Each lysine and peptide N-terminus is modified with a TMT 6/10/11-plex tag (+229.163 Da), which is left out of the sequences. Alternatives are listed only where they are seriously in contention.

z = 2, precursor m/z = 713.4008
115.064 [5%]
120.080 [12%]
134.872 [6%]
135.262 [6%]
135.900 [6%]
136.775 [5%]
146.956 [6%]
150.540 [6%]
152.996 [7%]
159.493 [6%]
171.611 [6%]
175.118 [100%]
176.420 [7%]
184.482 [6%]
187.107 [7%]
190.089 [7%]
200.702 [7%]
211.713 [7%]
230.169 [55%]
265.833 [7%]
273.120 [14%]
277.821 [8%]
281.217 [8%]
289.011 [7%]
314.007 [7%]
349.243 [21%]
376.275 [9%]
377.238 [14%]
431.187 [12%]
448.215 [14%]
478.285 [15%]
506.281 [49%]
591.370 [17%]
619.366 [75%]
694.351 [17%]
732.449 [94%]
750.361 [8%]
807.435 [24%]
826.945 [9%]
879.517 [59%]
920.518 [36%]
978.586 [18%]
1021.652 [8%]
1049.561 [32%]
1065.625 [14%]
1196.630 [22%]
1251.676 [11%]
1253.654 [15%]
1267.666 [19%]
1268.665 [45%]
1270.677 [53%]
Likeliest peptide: FEIIFVSADR [near certain, 99%]
Modifications: only the fixed ones; Formula: C64[13C]4H105N14[15N]O18; Calculated mass: 1424.7867 Da; Mass error: +0.3 ppm; Matched intensity: 69%; Bonds covered: 8 of 9; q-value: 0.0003; Observed mass: 1424.787 Da
Annotation: 175.118 y1; 732.449 b4; 619.366 b3; 879.517 b5; 230.169 intact tag; 506.281 b2; 920.518 y8; 1049.561 y9; 807.435 y7; 349.243 a1; 978.586 b6; 694.351 y6; 591.370 a3; 478.285 a2; 273.120 y2-17; 448.215 y4; 377.238 b1; 1065.625 b7; 120.080 imm. F; 431.187 y4-17; 1251.676 b9; 187.107 int VS

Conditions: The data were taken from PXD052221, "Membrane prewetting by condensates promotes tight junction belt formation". This sample is of Canis lupus familiaris origin. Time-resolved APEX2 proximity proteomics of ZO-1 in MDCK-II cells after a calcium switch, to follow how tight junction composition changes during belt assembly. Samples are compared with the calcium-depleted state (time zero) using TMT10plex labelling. Recorded for this sample: strain: MDCK-II. Protease: trypsin. Acquisition was done on Orbitrap Fusion Lumos.